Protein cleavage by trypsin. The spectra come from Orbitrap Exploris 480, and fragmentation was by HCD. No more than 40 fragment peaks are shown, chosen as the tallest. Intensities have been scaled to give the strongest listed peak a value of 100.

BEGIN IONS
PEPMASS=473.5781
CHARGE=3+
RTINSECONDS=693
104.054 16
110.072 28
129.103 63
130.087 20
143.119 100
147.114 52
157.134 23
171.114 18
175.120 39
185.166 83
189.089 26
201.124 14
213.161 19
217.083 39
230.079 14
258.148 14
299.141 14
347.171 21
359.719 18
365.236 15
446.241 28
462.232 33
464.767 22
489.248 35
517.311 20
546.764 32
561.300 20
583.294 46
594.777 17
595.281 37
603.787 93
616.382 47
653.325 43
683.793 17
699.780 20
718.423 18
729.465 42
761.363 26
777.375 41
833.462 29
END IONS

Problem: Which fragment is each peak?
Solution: internal LG-CO 143.119; y11^2 603.787; a2 185.166; y5 583.294; y12^2 653.325; y7 777.375; y1 175.120; y11-NH3^2 595.281; y9^2 489.248; y10^2 546.764; immonium H 110.072; y4 446.241; y3 347.171; b2 213.161; internal LG 171.114; y11-H2O^2 594.777; internal SLG 258.148; internal SL 201.124; internal ND 230.079

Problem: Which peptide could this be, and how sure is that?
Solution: IVNDSLGHHVGDR (prob. 0.99)

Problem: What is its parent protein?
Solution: Histidine kinase (C3Y92_00640, A0A4P6HHJ8, Solidesulfovibrio carbinolicus), residues 419 to 431.

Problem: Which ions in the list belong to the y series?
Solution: y1, y3, y4, y5, y7, y9, y10, y11 and y12.

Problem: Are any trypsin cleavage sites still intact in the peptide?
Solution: Missed sites: 0.